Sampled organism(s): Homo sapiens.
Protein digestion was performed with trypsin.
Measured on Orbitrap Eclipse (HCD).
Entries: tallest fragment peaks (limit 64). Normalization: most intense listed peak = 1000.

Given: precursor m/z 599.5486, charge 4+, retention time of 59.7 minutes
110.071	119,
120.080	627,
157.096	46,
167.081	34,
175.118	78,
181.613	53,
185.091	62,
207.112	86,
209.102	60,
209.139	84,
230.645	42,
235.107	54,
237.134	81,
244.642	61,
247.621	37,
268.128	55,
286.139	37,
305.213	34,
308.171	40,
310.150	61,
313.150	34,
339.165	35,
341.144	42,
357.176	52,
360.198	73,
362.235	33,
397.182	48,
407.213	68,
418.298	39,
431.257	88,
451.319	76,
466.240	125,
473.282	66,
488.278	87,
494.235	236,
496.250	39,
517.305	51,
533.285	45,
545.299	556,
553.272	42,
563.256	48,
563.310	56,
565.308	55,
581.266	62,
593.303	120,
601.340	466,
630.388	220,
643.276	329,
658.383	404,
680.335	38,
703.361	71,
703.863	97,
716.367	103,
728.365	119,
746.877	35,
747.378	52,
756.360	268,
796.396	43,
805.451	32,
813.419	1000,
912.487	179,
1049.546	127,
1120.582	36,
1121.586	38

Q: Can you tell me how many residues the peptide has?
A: It contains 21 residues.

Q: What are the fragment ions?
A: 175.118: y1 | 360.198: y3 | 473.282: y4 | 601.340: y6 | 716.367: y7 | 813.419: y8 | 407.213: y8²⁺ | 912.487: y9 | 1049.546: y10 | 1120.582: y11 | 703.361: y14²⁺ | 746.877: y15²⁺ | 362.235: b1 | 643.276: b4 | 756.360: b5 | 796.396: y8-NH3 | 431.257: b2-H3PO4 | 488.278: b3-H3PO4 | 545.299: b4-H3PO4 | 658.383: b5-H3PO4 | 805.451: b6-H3PO4 | 728.365: a5 | 157.096: int(SP-CO) | 167.081: int(SP-H2O) | 185.091: int(SP) | 207.112: int(FS-CO) | 209.102: int(AH) | 209.139: int(HV-CO) | 235.107: int(FS) | 237.134: int(HV) | 268.128: int(PST-H2O) | 286.139: int(PST) | 308.171: int(AHV) | 310.150: int(TAH) | 341.144: int(PDGA) | 357.176: int(PSTA) | 397.182: int(STAH) | 494.235: int(PSTAH) | 593.303: int(PSTAHV) | 110.071: immonium H | 120.080: immonium F | 305.213: whole tag | 703.863: y14²⁺ isotope | 747.378: y15²⁺ isotope | 1121.586: y11 isotope

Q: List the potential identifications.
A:
1. [+304.2071]-GS[+79.9663]GGLFSPSTAHVPDGALGQR | 99%

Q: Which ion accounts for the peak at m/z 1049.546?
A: At m/z 1049.546: y10, corresponding to the last 10 residues (HVPDGALGQR), charge 1+.

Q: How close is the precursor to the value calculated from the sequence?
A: The calculated value is m/z 599.5486, and the resulting error is 0.0 ppm.

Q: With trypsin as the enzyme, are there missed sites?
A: None present.